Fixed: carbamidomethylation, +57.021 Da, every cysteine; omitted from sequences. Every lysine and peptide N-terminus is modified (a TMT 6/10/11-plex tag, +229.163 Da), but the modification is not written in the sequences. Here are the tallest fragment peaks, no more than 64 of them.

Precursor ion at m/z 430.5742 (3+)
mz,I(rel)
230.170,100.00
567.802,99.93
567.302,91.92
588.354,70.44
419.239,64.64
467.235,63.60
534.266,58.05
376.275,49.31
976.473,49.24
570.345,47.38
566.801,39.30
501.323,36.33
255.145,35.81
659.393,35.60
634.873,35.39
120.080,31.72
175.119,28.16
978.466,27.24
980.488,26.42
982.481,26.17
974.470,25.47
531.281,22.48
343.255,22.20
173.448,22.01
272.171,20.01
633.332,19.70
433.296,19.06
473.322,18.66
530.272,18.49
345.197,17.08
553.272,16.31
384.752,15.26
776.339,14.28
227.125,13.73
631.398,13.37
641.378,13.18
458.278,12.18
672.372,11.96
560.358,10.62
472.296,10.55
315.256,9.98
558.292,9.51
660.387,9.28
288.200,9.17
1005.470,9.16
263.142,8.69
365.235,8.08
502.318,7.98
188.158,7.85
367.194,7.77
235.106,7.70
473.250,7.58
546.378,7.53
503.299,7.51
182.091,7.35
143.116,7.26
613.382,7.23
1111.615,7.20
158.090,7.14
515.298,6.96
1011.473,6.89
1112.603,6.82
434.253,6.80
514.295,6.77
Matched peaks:
m/z 175.119: y1 +R
m/z 288.200: y2 +I
m/z 514.295: y4 +PE
m/z 345.197: b1 +D
m/z 473.250: b2 +Q
m/z 530.272: b3 +G
m/z 158.090: y1-NH3
m/z 120.080: immonium F
m/z 230.170: cleaved tag
Interpretation: DQGVFPEIR - 90%
Mods: only the fixed ones
Elemental formula: C55[13C]4H93N14[15N]O17
Calculated monoisotopic mass: 1288.6978 Da
Precursor error: +2.3 ppm
Matched intensity: 15%
Backbone bonds with an ion: 6 of 8
Protein: Large ribosomal subunit protein uL5c (RPL5, O04603)
Protein's organism: Arabidopsis thaliana
Precursor neutral mass: 1288.701 Da

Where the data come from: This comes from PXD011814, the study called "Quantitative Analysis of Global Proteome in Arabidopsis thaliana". The sample was prepared from Arabidopsis thaliana. Experimental condition: material: seedling. Digested with trypsin. Data were collected with HCD fragmentation on Q Exactive.